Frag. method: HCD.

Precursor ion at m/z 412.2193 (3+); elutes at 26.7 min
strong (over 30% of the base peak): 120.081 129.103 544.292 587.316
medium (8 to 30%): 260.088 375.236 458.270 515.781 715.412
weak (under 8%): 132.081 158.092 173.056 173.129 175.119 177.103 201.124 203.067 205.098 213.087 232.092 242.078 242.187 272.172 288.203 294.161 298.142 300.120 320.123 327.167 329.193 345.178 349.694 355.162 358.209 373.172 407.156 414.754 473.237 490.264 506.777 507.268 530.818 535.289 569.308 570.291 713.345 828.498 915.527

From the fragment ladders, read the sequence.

Precursor (3+) at m/z 412.2193: neutral mass 1233.636 Da.

y ions read from the C-terminal end; the starting point is water plus a proton (19.018):
y1 175.119: +156.101 = R
y2 288.203: +113.084 = L/I
y3 375.236: +87.033 = S
y4 490.264: +115.028 = D
y5 587.316: +97.052 = P
y6 715.412: +128.096 = K
y7 828.498: +113.086 = L/I
y8 915.527: +87.029 = S
From the end of the y ladder to the whole peptide (MH+): 319.12 = an unread stretch

Reading from the N-terminal end, the b series starts at a proton (1.007):
b2 205.098: +204.091 = perhaps F + G (order unknown)
b3 320.123: +115.025 = maybe D
b4 407.156: +87.033 = S

Sequence with mass gaps: <gap 204.091><gap 115.025>SLKPDSLR. L = Leu or Ile.

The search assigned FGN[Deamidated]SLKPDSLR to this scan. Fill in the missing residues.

Gap 204.091 -> FG (204.090)
Gap 115.025 -> N[Deamidated] (115.027)
Its calculated mass is 1233.635 Da, and the precursor gives 1233.636.

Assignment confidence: secure
Peak labels:
- imm. F, 120.081
- y1-NH3, 158.092
- GN[Deamidated] internal, 173.056
- SL-CO internal, 173.129
- y1, 175.119
- a2, 177.103
- SL internal, 201.124
- N[Deamidated]S internal, 203.067
- b2, 205.098
- PD internal, 213.087
- GN[Deamidated]S-H2O internal, 242.078
- LK internal, 242.187
- GN[Deamidated]S internal, 260.088
- y2, 288.203
- y5++, 294.161
- PDS internal, 300.120
- b3, 320.123
- y6-NH3++, 349.694
- y6++, 358.209
- GN[Deamidated]SL internal, 373.172
- y3, 375.236
- b4, 407.156
- y7++, 414.754
- y8++, 458.270
- y4-NH3, 473.237
- y4, 490.264
- y9-H2O++, 506.777
- y9-NH3++, 507.268
- y9++, 515.781
- y10-H2O++, 535.289
- y10++, 544.292
- y5-H2O, 569.308
- y5-NH3, 570.291
- y5, 587.316
- y6, 715.412
- y7, 828.498
- y8, 915.527